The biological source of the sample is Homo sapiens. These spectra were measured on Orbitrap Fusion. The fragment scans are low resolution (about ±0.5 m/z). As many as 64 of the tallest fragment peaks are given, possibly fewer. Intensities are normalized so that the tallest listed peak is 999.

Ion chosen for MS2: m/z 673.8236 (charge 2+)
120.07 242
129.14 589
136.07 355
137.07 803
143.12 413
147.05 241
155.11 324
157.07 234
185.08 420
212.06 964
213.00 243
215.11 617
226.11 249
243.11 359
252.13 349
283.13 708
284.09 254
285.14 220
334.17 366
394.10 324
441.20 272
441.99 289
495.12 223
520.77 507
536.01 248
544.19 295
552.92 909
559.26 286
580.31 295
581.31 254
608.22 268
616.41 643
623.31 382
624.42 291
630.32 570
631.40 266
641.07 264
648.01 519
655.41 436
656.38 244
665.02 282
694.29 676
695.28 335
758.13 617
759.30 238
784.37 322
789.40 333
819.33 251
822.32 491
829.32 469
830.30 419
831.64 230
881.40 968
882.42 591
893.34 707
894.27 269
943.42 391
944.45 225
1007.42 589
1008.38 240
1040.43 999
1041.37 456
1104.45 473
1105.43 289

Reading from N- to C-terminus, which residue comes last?
Arginine (R)

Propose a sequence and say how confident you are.
LEPNAQAQM[Oxidation]YR[Label:13C(6)15N(4)]
Probability correct: 99%

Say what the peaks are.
{"y9^2": 552.92, "y7": 893.34, "y5": 694.29, "a2": 215.11, "y8": 1007.42, "y6": 822.32, "y9": 1104.45, "y1": 185.08, "y4": 623.31, "b2": 243.11, "immonium Y": 136.07, "y5+i": 695.28, "y9+i": 1105.43, "p-H2O^2": 665.02, "y7+i": 894.27, "y10-H2O^2": 608.22, "y8+i": 1008.38, "y3": 495.12}

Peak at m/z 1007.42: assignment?
Identity of m/z 1007.42: y8 - the last 8 residues (NAQAQMYR), charge 1+.

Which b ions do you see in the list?
b2.